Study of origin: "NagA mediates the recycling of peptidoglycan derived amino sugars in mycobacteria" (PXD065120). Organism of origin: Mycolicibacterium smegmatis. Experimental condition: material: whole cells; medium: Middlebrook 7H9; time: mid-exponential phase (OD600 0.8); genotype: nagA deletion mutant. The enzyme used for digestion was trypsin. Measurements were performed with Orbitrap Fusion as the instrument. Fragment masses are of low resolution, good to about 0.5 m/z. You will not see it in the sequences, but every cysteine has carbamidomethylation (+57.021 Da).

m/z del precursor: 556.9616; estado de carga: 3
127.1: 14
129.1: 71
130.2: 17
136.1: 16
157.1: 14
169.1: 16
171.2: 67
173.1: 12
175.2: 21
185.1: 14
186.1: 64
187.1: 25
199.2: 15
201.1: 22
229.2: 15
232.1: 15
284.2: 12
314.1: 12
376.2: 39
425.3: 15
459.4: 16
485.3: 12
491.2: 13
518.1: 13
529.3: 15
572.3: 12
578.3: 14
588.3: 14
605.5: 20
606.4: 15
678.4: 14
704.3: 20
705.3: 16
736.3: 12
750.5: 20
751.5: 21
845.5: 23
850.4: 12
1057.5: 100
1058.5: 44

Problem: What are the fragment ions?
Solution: 175.2 (y1 +R), 232.1 (y2 +G), 459.4 (y4 +VQ), 588.3 (y5 +E), 845.5 (y7 +AW), 1057.5 (y9 +PD), 529.3 (y9(2+)), 678.4 (y12(2+) +IGK), 736.3 (y13(2+) +D), 491.2 (y13(3+)), 199.2 (b2 +VV), 314.1 (b3 +D), 157.1 (y1-H2O), 171.2 (a2), 1058.5 (y9+i)

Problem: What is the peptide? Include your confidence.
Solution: VVDIGKPDAWEVQGR - 99%